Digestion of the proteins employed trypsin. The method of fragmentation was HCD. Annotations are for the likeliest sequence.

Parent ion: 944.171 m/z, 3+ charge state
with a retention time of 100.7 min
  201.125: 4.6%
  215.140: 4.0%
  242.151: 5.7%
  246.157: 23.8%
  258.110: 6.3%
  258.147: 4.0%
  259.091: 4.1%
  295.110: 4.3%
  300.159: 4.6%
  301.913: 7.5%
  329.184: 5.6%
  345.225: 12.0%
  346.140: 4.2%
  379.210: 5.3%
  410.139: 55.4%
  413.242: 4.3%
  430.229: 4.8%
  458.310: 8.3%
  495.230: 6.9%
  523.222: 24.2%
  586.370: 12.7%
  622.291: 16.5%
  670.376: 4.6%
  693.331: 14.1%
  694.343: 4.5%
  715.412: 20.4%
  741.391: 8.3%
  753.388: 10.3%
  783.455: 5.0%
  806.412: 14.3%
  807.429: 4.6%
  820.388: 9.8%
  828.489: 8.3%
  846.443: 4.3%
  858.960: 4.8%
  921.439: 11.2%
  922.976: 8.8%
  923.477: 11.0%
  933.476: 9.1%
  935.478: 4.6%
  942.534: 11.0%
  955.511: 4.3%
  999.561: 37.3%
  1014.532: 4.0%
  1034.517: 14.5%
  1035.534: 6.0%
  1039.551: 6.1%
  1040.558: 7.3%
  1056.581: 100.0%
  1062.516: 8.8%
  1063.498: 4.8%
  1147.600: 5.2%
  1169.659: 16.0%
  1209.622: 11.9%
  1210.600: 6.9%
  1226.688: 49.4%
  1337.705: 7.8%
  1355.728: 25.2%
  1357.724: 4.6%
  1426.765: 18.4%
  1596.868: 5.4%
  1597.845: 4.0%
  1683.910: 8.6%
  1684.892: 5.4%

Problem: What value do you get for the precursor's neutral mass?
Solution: 2829.491 Da = 3 × (m/z − 1.00728).

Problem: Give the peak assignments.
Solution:
1056.58  y10
410.14  b3
1226.69  y12
999.56  y9
1355.73  y13
523.22  b4
246.16  y2
715.41  y6
1426.77  y14
622.29  b5
1169.66  y11
1034.52  b9
806.41  b7
693.33  b6
586.37  y5
345.23  y3
921.44  b8
942.53  y8
1683.91  y17
828.49  y7
458.31  y4
1337.71  y13-H2O
1040.56  y10-NH3 13C
495.23  a4
258.11  internal-EQ
1039.55  y10-NH3
242.15  internal-QL
329.18  internal-SGLA
1596.87  y16
1147.60  b10
201.13  internal-LS
413.24  internal-ALDL
295.11  internal-FM[+15.9949]
346.14  b3-CH4SO
1597.85  b16-CH4SO
258.15  internal-LSG

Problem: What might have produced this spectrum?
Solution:
  DFM[+15.9949]IVALDLLSGLAEGLGGNIEQLVAR (99%)

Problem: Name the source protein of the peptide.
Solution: Transportin-1 (TNPO1, Q92973), residues 647 to 673.